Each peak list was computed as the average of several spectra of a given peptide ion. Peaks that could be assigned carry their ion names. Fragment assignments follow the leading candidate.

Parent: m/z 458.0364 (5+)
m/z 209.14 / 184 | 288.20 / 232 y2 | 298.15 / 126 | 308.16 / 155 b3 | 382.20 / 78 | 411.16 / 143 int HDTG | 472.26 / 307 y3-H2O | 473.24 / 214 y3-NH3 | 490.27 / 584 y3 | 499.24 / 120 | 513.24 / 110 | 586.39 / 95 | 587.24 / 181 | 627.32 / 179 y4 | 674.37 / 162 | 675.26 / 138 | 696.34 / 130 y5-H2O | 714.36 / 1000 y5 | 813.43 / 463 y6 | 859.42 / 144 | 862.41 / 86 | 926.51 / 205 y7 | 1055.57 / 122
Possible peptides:
* AHVLTHDTGYHQLVSHW(ox)LR, 90%
Modifications: oxidation on W17
Molecular formula: C103H152N32O28
Monoisotopic mass: 2285.1454 Da
Share of listed intensity explained: 70%
Bonds covered: 7 of 18
Order taken from the database: A1-V3, L4-Q12, L18-R19

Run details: Species: Zea mays. Peptide fragmentation: CID.